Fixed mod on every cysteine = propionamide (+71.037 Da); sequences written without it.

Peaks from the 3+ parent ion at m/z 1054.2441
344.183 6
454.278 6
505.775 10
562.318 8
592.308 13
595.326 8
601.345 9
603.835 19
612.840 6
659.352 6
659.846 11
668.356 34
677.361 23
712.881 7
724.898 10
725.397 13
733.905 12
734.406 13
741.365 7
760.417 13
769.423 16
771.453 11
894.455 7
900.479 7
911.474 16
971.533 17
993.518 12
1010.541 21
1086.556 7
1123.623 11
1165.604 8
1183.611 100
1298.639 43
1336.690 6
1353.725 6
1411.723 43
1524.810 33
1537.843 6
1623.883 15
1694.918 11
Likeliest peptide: QQHYLAGLVLTELAVILDPDAEGLFGLHK - 0.99
Chemical formula: C146H230N36O42
Calculated mass: 3159.6968 Da
Intensity explained: 94%
Cleavages seen: 17 of 28
Order not fixed by the main ion series: Q1-A6, G7-L8, A21-E22, G23-L24, G26-K29
Identified fragments:
344.183 6 int(LTE)
454.278 6 y4
505.775 10 b9²⁺
562.318 8 b10²⁺
592.308 13 y11²⁺
595.326 8 unknown
601.345 9 y5
603.835 19 b11-H2O²⁺
612.840 6 b11²⁺
659.352 6 unknown
659.846 11 unknown
668.356 34 b12-H2O²⁺
677.361 23 b12²⁺
712.881 7 unknown
724.898 10 b13-H2O²⁺
725.397 13 b13-NH3²⁺
733.905 12 b13²⁺
734.406 13 b13²⁺ M+1
741.365 7 b6
760.417 13 b14-H2O²⁺
769.423 16 b14²⁺
771.453 11 y7
894.455 7 b8-NH3
900.479 7 unknown
911.474 16 b8
971.533 17 y9
993.518 12 b9-NH3
1010.541 21 b9
1086.556 7 y10
1123.623 11 b10
1165.604 8 y11-H2O
1183.611 100 y11
1298.639 43 y12
1336.690 6 b12-NH3
1353.725 6 b12
1411.723 43 y13
1524.810 33 y14
1537.843 6 b14
1623.883 15 y15
1694.918 11 y16

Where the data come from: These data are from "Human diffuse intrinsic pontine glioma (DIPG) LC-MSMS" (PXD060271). Sample from Homo sapiens. For digestion, trypsin was used. Run on Q Exactive HF, fragmented with HCD.